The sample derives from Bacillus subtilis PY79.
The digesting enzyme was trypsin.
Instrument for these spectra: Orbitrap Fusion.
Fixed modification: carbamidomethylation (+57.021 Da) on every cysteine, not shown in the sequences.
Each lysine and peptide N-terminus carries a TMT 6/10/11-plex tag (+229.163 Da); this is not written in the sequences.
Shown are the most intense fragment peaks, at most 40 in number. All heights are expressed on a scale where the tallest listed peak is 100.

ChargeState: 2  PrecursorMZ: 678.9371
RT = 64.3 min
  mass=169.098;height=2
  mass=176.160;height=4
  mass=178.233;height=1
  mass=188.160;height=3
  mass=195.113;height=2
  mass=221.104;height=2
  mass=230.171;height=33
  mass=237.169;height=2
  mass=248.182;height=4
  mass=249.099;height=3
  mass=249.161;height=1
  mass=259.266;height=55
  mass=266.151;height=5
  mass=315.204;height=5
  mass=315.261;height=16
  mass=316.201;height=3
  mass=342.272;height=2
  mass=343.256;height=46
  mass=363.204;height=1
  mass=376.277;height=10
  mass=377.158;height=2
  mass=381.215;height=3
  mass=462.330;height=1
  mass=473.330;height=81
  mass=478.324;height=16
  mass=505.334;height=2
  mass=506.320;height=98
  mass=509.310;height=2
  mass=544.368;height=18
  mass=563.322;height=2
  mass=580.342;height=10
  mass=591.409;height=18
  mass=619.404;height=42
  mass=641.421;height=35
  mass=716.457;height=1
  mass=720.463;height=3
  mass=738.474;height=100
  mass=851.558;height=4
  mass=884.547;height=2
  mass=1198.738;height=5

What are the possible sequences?
LYIPPAPK
Posterior probability: 99%

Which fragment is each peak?
169.098 int. PA | 195.113 int. PP | 230.171 intact tag | 266.151 int. PPA | 315.261 a(1) | 343.256 b(1) | 363.204 int. PPAP | 376.277 y(1) | 473.330 y(2) | 478.324 a(2) | 506.320 b(2) | 544.368 y(3) | 591.409 a(3) | 619.404 b(3) | 641.421 y(4) | 716.457 b(4) | 738.474 y(5) | 851.558 y(6) | 884.547 b(6)